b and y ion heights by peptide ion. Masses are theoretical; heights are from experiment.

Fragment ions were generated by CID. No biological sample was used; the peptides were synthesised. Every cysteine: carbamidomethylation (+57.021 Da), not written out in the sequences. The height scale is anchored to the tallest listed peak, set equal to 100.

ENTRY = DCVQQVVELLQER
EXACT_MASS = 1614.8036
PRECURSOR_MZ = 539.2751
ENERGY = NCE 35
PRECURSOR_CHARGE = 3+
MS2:
• (175.119 15.1) "y1"
• (216.614 3.7) "y3^2"
• (273.156 10.4) "y4^2"
• (276.065 6.4) "b2"
• (304.162 9.4) "y2"
• (329.698 14.6) "y5^2"
• (375.133 7.3) "b3"
• (394.219 7.1) "y6^2"
• (432.220 21.1) "y3"
• (443.753 12.7) "y7^2"
• (503.192 37.9) "b4"
• (545.304 100.0) "y4"
• (557.317 11.0) "y9^2"
• (621.346 47.0) "y10^2"
• (658.388 71.1) "y5"
• (730.319 8.3) "b6"
• (750.896 6.3) "y12^2"
• (787.431 3.5) "y6"
• (829.387 2.9) "b7"
• (886.499 2.4) "y7"
• (958.430 23.4) "b8"
• (985.568 0.4) "y8"
• (1071.514 5.3) "b9"
• (1113.626 0.1) "y9"
• (1184.598 0.2) "b10"
• (1241.685 0.1) "y10"
• (1441.699 0.1) "b12"

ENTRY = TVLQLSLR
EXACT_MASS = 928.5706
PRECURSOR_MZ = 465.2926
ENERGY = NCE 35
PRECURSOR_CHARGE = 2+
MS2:
• (175.119 4.8) "y1"
• (201.123 28.2) "b2"
• (288.203 14.0) "y2"
• (308.692 0.2) "y5^2"
• (314.207 6.8) "b3"
• (365.235 33.4) "y6^2"
• (375.235 22.7) "y3"
• (414.769 1.9) "y7^2"
• (442.266 6.7) "b4"
• (488.319 18.6) "y4"
• (555.350 12.2) "b5"
• (616.378 22.0) "y5"
• (642.382 8.2) "b6"
• (729.462 100.0) "y6"
• (755.466 5.1) "b7"
• (828.530 0.4) "y7"

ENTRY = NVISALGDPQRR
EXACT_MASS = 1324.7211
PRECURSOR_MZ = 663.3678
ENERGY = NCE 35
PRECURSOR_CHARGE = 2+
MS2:
• (214.119 2.5) "b2"
• (327.203 4.9) "b3"
• (331.220 1.1) "y2"
• (364.694 0.6) "y6^2"
• (414.235 1.7) "b4"
• (421.236 0.8) "y7^2"
• (456.754 1.4) "y8^2"
• (459.279 0.3) "y3"
• (485.272 4.7) "b5"
• (500.270 1.9) "y9^2"
• (556.331 100.0) "y4"
• (576.312 0.5) "b11^2"
• (598.356 9.7) "b6"
• (606.346 1.7) "y11^2"
• (671.358 0.5) "y5"
• (728.380 1.6) "y6"
• (770.404 15.4) "b8"
• (841.464 0.9) "y7"
• (867.457 0.1) "b9"
• (912.501 0.6) "y8"
• (995.516 0.3) "b10"
• (999.533 1.2) "y9"
• (1112.617 0.9) "y10"
• (1151.617 3.4) "b11"

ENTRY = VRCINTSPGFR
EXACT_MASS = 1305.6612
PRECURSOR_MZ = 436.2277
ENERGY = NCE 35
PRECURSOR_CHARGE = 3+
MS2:
• (175.119 1.6) "y1"
• (238.634 20.6) "y4^2"
• (256.177 0.5) "b2"
• (265.149 0.8) "b4^2"
• (282.150 4.2) "y5^2"
• (322.171 8.1) "b5^2"
• (322.187 8.1) "y2"
• (332.674 1.9) "y6^2"
• (372.695 6.5) "b6^2"
• (379.209 6.6) "y3"
• (389.696 1.9) "y7^2"
• (416.207 56.2) "b3"
• (416.211 56.2) "b7^2"
• (446.238 0.6) "y8^2"
• (476.262 100.0) "y4"
• (493.248 0.5) "b9^2"
• (526.253 0.7) "y9^2"
• (529.292 3.3) "b4"
• (563.294 6.9) "y5"
• (566.782 0.8) "b10^2"
• (604.304 0.8) "y10^2"
• (643.334 4.5) "b5"
• (664.341 3.7) "y6"
• (744.382 3.1) "b6"
• (778.384 0.5) "y7"
• (831.414 5.4) "b7"
• (891.468 0.1) "y8"

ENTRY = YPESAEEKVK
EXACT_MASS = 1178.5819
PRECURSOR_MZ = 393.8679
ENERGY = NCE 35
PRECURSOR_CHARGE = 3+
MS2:
• (123.594 0.1) "y2^2"
• (147.113 4.7) "y1"
• (187.642 0.3) "y3^2"
• (246.181 1.0) "y2"
• (252.163 4.7) "y4^2"
• (261.123 3.1) "b2"
• (316.684 0.4) "y5^2"
• (352.203 1.4) "y6^2"
• (374.276 2.0) "y3"
• (390.166 0.1) "b3"
• (395.719 0.3) "y7^2"
• (460.240 9.6) "y8^2"
• (467.711 1.2) "b8^2"
• (477.198 0.9) "b4"
• (503.319 3.8) "y4"
• (508.767 100.0) "y9^2"
• (517.245 1.3) "b9^2"
• (548.235 1.7) "b5"
• (632.361 1.5) "y5"
• (677.278 3.0) "b6"
• (703.398 0.6) "y6"
• (790.430 2.7) "y7"
• (806.320 0.3) "b7"
• (919.473 0.3) "y8"
• (934.415 0.2) "b8"

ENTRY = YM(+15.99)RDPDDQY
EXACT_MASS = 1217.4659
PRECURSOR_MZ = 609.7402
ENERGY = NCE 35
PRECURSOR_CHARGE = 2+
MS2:
• (182.081 1.9) "y1"
• (310.140 10.3) "y2"
• (311.106 3.9) "b2"
• (340.147 0.3) "b5^2"
• (397.661 1.5) "b6^2"
• (425.167 3.6) "y3"
• (455.174 22.6) "b7^2"
• (467.207 7.9) "b3"
• (519.203 100.0) "b8^2"
• (528.209 3.3) "y8^2"
• (540.194 0.5) "y4"
• (582.234 26.1) "b4"
• (637.246 20.3) "y5"
• (679.287 1.5) "b5"
• (752.273 5.9) "y6"
• (794.314 16.6) "b6"
• (908.374 14.7) "y7"
• (909.341 34.0) "b7"
• (1037.399 6.9) "b8"
• (1055.410 1.7) "y8"

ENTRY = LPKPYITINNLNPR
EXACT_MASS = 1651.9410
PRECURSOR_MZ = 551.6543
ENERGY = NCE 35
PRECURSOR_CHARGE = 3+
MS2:
• (175.119 2.2) "y1"
• (211.144 2.3) "b2"
• (250.153 0.6) "y4^2"
• (272.172 36.7) "y2"
• (300.181 0.3) "b5^2"
• (307.174 1.8) "y5^2"
• (339.239 5.4) "b3"
• (356.723 3.2) "b6^2"
• (364.196 11.8) "y6^2"
• (386.215 67.4) "y3"
• (407.247 13.8) "b7^2"
• (420.738 19.9) "y7^2"
• (436.292 0.3) "b4"
• (463.789 44.7) "b8^2"
• (471.262 14.8) "y8^2"
• (499.299 45.9) "y4"
• (520.811 28.2) "b9^2"
• (527.804 0.8) "y9^2"
• (577.832 29.6) "b10^2"
• (599.355 7.9) "b5"
• (609.336 0.1) "y10^2"
• (613.342 40.5) "y5"
• (634.374 33.3) "b11^2"
• (657.862 4.8) "y11^2"
• (712.439 22.9) "b6"
• (721.909 9.1) "y12^2"
• (727.385 100.0) "y6"
• (739.922 1.9) "b13^2"
• (770.436 11.7) "y13^2"
• (813.487 32.7) "b7"
• (840.469 8.7) "y7"
• (926.571 15.3) "b8"
• (941.516 4.2) "y8"
• (1040.614 2.2) "b9"
• (1054.600 0.2) "y9"
• (1154.657 1.5) "b10"
• (1217.664 0.1) "y10"

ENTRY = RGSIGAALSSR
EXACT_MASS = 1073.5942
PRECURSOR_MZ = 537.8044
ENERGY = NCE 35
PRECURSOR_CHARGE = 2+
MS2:
• (175.119 26.0) "y1"
• (214.130 2.5) "b2"
• (236.137 0.7) "b5^2"
• (262.151 7.7) "y2"
• (267.156 1.5) "y5^2"
• (301.162 6.2) "b3"
• (307.174 5.1) "b7^2"
• (331.185 3.4) "y7^2"
• (349.183 9.4) "y3"
• (363.716 1.3) "b8^2"
• (387.727 1.6) "y8^2"
• (407.233 5.8) "b9^2"
• (414.246 7.9) "b4"
• (431.243 0.5) "y9^2"
• (450.749 1.3) "b10^2"
• (462.267 9.0) "y4"
• (471.267 9.4) "b5"
• (533.304 6.6) "y5"
• (542.305 14.4) "b6"
• (604.341 9.4) "y6"
• (613.342 70.7) "b7"
• (661.363 47.0) "y7"
• (726.426 98.9) "b8"
• (774.447 18.2) "y8"
• (813.458 46.9) "b9"
• (861.479 29.8) "y9"
• (900.490 48.9) "b10"
• (918.500 100.0) "y10"

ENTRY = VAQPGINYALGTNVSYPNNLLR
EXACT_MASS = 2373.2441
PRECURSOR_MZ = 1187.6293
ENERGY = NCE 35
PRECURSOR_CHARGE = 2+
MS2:
• (396.224 0.1) "b4"
• (401.287 1.1) "y3"
• (453.246 0.3) "b5"
• (515.330 1.3) "y4"
• (566.330 3.6) "b6"
• (629.373 1.0) "y5"
• (674.354 0.2) "y12^2"
• (680.373 2.3) "b7"
• (726.426 100.0) "y6"
• (730.896 1.2) "y13^2"
• (766.415 0.1) "y14^2"
• (843.436 6.3) "b8"
• (889.489 30.2) "y7"
• (904.968 0.8) "y16^2"
• (914.473 8.5) "b9"
• (961.510 0.2) "y17^2"
• (976.521 49.4) "y8"
• (990.021 0.2) "y18^2"
• (1027.557 21.0) "b10"
• (1075.589 10.4) "y9"
• (1084.579 9.1) "b11"
• (1189.632 1.2) "y10"
• (1290.680 12.8) "y11"
• (1299.669 3.7) "b13"
• (1347.702 60.2) "y12"
• (1398.738 20.3) "b14"
• (1460.786 27.9) "y13"
• (1485.770 9.1) "b15"
• (1531.823 21.7) "y14"
• (1648.833 29.6) "b16"
• (1694.886 10.7) "y15"
• (1745.886 0.4) "b17"
• (1808.929 16.9) "y16"
• (1859.929 1.1) "b18"
• (1922.013 1.5) "y17"
• (1973.972 0.7) "b19"
• (1979.035 1.4) "y18"